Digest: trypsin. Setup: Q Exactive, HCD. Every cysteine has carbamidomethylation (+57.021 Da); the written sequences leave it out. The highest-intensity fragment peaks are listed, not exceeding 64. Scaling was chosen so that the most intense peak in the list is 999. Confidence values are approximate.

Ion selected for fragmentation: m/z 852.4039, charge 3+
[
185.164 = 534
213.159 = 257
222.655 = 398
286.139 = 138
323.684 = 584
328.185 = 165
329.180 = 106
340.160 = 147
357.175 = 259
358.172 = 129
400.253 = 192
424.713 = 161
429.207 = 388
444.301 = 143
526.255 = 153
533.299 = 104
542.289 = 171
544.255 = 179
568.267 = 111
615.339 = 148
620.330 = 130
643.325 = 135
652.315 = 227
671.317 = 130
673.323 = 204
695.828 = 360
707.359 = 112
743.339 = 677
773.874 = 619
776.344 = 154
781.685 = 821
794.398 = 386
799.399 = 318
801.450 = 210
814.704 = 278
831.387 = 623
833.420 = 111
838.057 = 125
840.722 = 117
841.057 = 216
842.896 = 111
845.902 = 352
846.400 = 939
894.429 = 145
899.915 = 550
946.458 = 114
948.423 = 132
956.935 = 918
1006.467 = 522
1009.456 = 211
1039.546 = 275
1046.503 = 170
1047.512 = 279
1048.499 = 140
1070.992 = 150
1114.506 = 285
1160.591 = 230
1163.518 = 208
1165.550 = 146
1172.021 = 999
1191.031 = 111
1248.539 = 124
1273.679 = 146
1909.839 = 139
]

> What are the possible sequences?
LVDSEVNHDGVSPATGESDSDIRR
How sure: 99%

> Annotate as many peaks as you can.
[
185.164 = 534 a2
213.159 = 257 b2
222.655 = 398 y3++
286.139 = 138 ?
323.684 = 584 y5++
328.185 = 165 b3
329.180 = 106 ?
340.160 = 147 ?
357.175 = 259 internal SPAT
358.172 = 129 ?
400.253 = 192 ?
424.713 = 161 y7++
429.207 = 388 ?
444.301 = 143 y3
526.255 = 153 ?
533.299 = 104 ?
542.289 = 171 ?
544.255 = 179 b5
568.267 = 111 y10++
615.339 = 148 ?
620.330 = 130 ?
643.325 = 135 b6
652.315 = 227 y12++
671.317 = 130 ?
673.323 = 204 ?
695.828 = 360 y13++
707.359 = 112 ?
743.339 = 677 y21+++
773.874 = 619 y15++
776.344 = 154 ?
781.685 = 821 y22+++
794.398 = 386 ?
799.399 = 318 ?
801.450 = 210 ?
814.704 = 278 y23+++
831.387 = 623 y16++
833.420 = 111 ?
838.057 = 125 ?
840.722 = 117 ?
841.057 = 216 ?
842.896 = 111 ?
845.902 = 352 ?
846.400 = 939 prec-H2O+++
894.429 = 145 b8
899.915 = 550 y17++
946.458 = 114 ?
948.423 = 132 y18-NH3++
956.935 = 918 y18++
1006.467 = 522 y19++
1009.456 = 211 b9
1039.546 = 275 ?
1046.503 = 170 ?
1047.512 = 279 ?
1048.499 = 140 ?
1070.992 = 150 y20++
1114.506 = 285 y21++
1160.591 = 230 ?
1163.518 = 208 y22-NH3++
1165.550 = 146 b11
1172.021 = 999 y22++
1191.031 = 111 b23++
1248.539 = 124 ?
1273.679 = 146 ?
1909.839 = 139 b19
]